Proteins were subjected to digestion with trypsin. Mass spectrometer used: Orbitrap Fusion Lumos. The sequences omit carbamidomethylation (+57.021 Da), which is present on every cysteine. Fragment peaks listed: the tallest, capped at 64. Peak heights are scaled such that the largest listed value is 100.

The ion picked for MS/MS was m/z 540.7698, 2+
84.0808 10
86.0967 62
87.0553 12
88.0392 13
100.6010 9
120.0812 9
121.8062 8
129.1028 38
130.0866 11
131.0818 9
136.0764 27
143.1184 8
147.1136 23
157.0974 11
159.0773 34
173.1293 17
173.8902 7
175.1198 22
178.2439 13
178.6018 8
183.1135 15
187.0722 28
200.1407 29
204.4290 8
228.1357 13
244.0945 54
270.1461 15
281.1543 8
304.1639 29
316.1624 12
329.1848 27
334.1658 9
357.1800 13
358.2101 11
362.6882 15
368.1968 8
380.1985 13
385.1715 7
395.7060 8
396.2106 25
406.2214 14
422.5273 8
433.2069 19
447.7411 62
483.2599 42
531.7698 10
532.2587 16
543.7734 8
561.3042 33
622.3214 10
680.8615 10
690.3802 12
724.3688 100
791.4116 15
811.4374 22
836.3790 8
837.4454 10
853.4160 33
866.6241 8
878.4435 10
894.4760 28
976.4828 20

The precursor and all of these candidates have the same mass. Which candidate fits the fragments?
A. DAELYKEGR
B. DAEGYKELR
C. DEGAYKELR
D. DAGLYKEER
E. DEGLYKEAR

DAGLYKEER (D). Match counts for b and y ions: 5 for A, 5 for B, 2 for C, 14 for D and 2 for E.

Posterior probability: 0.99
Peak annotations: 84.08 -> imm(K-NH3) | 86.10 -> imm(L/I) | 88.04 -> a1 | 136.08 -> imm(Y) | 159.08 -> a2 | 175.12 -> y1 | 187.07 -> b2 | 244.09 -> b3 | 281.15 -> y4++ | 304.16 -> y2 | 316.16 -> b6-NH3++ | 329.18 -> a4 | 357.18 -> b4 | 362.69 -> y5++ | 433.21 -> y3 | 447.74 -> y7++ | 483.26 -> y8++ | 531.77 -> p-H2O++ | 532.26 -> p-NH3++ | 561.30 -> y4 | 724.37 -> y5 | 837.45 -> y6 | 894.48 -> y7